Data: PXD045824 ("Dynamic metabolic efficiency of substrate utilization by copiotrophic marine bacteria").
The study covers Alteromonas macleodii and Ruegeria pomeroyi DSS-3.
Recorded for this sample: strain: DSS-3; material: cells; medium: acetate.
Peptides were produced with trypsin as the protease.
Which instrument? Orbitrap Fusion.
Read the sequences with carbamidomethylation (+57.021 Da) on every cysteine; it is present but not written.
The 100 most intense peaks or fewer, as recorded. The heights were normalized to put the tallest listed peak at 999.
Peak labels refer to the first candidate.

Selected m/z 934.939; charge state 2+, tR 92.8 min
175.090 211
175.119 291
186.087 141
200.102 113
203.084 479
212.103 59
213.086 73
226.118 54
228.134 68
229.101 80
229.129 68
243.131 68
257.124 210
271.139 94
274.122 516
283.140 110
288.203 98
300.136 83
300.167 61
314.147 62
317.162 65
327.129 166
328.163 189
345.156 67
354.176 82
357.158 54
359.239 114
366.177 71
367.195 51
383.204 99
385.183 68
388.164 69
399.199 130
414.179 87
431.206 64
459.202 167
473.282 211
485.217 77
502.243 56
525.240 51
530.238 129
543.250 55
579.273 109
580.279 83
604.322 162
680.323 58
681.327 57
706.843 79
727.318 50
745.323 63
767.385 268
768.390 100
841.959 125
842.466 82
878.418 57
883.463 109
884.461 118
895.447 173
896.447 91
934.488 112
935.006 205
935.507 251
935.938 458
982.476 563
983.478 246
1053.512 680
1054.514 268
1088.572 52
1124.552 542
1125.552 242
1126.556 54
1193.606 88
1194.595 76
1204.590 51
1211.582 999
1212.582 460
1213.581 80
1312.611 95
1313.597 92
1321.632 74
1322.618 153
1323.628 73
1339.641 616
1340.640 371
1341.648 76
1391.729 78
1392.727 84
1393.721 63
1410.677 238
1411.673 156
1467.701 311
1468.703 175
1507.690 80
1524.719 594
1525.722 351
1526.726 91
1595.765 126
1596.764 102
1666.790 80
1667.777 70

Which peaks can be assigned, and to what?
- 175.119: y1
- 288.203: y2
- 359.239: y3
- 473.282: y4
- 604.322: y5
- 767.385: y6
- 895.447: y7
- 982.476: y8
- 1053.512: y9
- 1124.552: y10
- 1211.582: y11
- 1339.641: y12
- 1410.677: y13
- 1467.701: y14
- 1524.719: y15
- 1595.765: y16
- 1666.790: y17
- 203.084: b2
- 274.122: b3
- 345.156: b4
- 459.202: b6
- 530.238: b7
- 745.323: b9
- 878.418: y7-NH3
- 1321.632: y12-H2O
- 1322.618: y12-NH3
- 1507.690: y15-NH3
- 727.318: b9-H2O
- 175.090: a2
- 317.162: a4
- 431.206: a6
- 502.243: a7
- 186.087: int(NA)
- 200.102: int(AQ)
- 257.124: int(GAQ)
- 314.147: int(GGAQ)
- 768.390: y6 iso1
- 896.447: y7 iso1
- 983.478: y8 iso1
- 1054.514: y9 iso1
- 1125.552: y10 iso1
- 1126.556: y10 iso2
- 1212.582: y11 iso1
- 1213.581: y11 iso2
- 1323.628: y12-NH3 iso1
- 1340.640: y12 iso1
- 1341.648: y12 iso2
- 1411.673: y13 iso1
- 1468.703: y14 iso1
- 1525.722: y15 iso1
- 1526.726: y15 iso2
- 1596.764: y16 iso1

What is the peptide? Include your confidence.
AMAAGGAQSAASQYMNALR (confidence 0.99)

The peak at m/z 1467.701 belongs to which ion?
The ion y14 accounts for m/z 1467.701: the last 14 residues (GAQSAASQYMNALR), charge 1+.

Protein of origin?
Hydrolase, alpha/beta fold family (SPO1258, Q5LU02, Ruegeria pomeroyi), residues 134 to 152.

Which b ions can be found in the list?
b2, b3, b4, b6, b7 and b9.